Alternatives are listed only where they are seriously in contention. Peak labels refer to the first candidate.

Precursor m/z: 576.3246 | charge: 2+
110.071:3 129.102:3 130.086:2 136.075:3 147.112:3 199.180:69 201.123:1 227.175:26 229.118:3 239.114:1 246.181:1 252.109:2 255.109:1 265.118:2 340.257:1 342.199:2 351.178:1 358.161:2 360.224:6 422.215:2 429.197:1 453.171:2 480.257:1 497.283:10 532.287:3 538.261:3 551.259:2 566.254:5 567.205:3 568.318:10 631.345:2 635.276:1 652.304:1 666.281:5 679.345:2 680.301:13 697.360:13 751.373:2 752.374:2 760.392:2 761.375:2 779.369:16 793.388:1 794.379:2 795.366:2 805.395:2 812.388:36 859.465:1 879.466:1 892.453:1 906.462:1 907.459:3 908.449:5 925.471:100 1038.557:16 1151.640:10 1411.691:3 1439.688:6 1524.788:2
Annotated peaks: y1 (147.112) | y2 (246.181) | y3 (360.224) | y4 (497.283) | y5 (568.318) | y6 (697.360) | y7 (812.388) | y8 (925.471) | y9 (1038.557) | b2 (227.175) | b3 (340.257) | b8 (906.462) | y1-H2O (129.102) | y1-NH3 (130.086) | y4-NH3 (480.257) | y6-H2O (679.345) | y7-H2O (794.379) | y7-NH3 (795.366) | y8-H2O (907.459) | y8-NH3 (908.449) | a2 (199.180) | parent (1151.640) | internal LD-CO (201.123) | internal LD (229.118) | internal HN (252.109) | internal ILD (342.199) | internal HNV (351.178) | internal LDE (358.161) | internal AHNV (422.215) | internal LDEA (429.197) | internal DEAH (453.171) | imm. H (110.071)
Proposed peptides:
  IILDEAHNVK [80%]
  LILDEAHNVK [20%]
I/L variants: identical fragment masses.

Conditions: The data also served to build spectral libraries for DIA and PRM assays of SARS-CoV-2 proteins. Cleavage enzyme: trypsin. Analysis was carried out on Orbitrap Fusion Lumos.